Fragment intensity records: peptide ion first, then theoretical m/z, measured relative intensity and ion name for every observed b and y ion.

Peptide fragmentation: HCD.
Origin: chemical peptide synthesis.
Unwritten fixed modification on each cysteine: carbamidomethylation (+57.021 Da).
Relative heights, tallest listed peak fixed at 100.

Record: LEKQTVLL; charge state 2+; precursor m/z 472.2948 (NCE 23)
132.10	55	y1
243.13	22	b2
245.19	74	y2
350.21	20	b6++
371.23	4	b3
406.75	34	b7++
499.29	3	b4
573.36	2	y5
600.34	9	b5
699.40	100	b6
701.46	47	y6
812.49	54	b7
830.50	15	y7

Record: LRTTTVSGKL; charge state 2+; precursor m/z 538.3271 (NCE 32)
132.10	5	y1
260.20	17	y2
270.19	3	b2
317.22	10	y3
404.25	11	y4
472.78	8	b9++
481.79	47	y9++
503.32	2	y5
573.34	19	b5
672.40	53	b6
705.41	4	y7
759.44	58	b7
806.46	4	y8
816.46	100	b8
944.55	12	b9
962.56	4	y9

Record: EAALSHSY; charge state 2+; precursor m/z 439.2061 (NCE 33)
182.08	42	y1
201.09	21	b2
247.11	1	y4++
269.11	10	y2
272.12	5	b3
303.65	8	y5++
406.17	46	y3
493.20	100	y4
606.29	46	y5
677.33	32	y6
748.36	5	y7